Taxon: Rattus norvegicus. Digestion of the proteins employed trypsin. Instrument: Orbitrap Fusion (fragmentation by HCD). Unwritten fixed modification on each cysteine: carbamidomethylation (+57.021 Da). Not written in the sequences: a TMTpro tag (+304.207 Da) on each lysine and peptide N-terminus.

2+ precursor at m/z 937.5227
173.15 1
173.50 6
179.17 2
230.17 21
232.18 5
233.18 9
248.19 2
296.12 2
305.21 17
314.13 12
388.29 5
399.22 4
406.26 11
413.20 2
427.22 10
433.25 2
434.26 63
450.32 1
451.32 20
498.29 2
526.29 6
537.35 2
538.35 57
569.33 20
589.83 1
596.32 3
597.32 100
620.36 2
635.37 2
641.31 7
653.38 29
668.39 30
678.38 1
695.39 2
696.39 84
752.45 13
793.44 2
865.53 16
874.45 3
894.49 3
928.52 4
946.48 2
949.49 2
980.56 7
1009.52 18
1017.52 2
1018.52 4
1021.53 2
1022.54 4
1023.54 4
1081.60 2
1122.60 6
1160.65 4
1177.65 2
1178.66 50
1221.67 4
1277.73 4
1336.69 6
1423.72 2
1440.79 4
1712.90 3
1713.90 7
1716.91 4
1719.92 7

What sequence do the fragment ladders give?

The precursor sits at m/z 937.5227 with charge 2+, so the neutral mass is 1873.031 Da.

y fragments, read from the C-terminus, starting with one water and one proton (19.018):
y1 451.32: +432.30 = K(+304.21)
y2 538.35: +87.03 = S
y3 653.38: +115.03 = D
y4 752.45: +99.07 = V
y5 865.53: +113.08 = L/I
y6 980.56: +115.03 = D
y7 1081.60: +101.04 = T
y8 1178.66: +97.06 = P
y9 1277.73: +99.07 = V
y10 1440.79: +163.06 = Y
From the end of the y ladder to the whole peptide (MH+): 433.25 = E with the terminal +304.21

The b series goes from the N-terminus, and its starting value is a proton (1.007):
b1 434.26: +433.25 = E with the terminal +304.21
b2 597.32: +163.06 = Y
b3 696.39: +99.07 = V
b4 793.44: +97.05 = P
b5 894.49: +101.05 = T
b6 1009.52: +115.03 = D
b7 1122.60: +113.08 = L/I
b8 1221.67: +99.07 = V
b9 1336.69: +115.02 = D
b10 1423.72: +87.03 = S
The gap from the last b ion to the whole peptide (MH+, less water) is 432.31, which corresponds to K(+304.21)

Peptide: EYVPTDLVDSK | calculated mass: 1873.033 Da. Caveat: nothing in these steps tells L from I.

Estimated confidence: 0.99
Matched peaks: 296.12 internal-PTD-H2O; 305.21 whole tag; 314.13 internal-PTD; 406.26 a1; 413.20 internal-VPTD; 427.22 internal-PTDL; 434.26 b1; 451.32 y1; 526.29 internal-PTDLV; 538.35 y2; 569.33 a2; 589.83 y8(2+); 597.32 b2; 635.37 y3-H2O; 641.31 internal-PTDLVD; 653.38 y3; 668.39 a3; 678.38 b3-H2O; 696.39 b3; 752.45 y4; 793.44 b4; 865.53 y5; 894.49 b5; 928.52 precursor-H2O(2+); 980.56 y6; 1009.52 b6; 1081.60 y7; 1122.60 b7; 1160.65 y8-H2O; 1178.66 y8; 1221.67 b8; 1277.73 y9; 1336.69 b9; 1423.72 b10; 1440.79 y10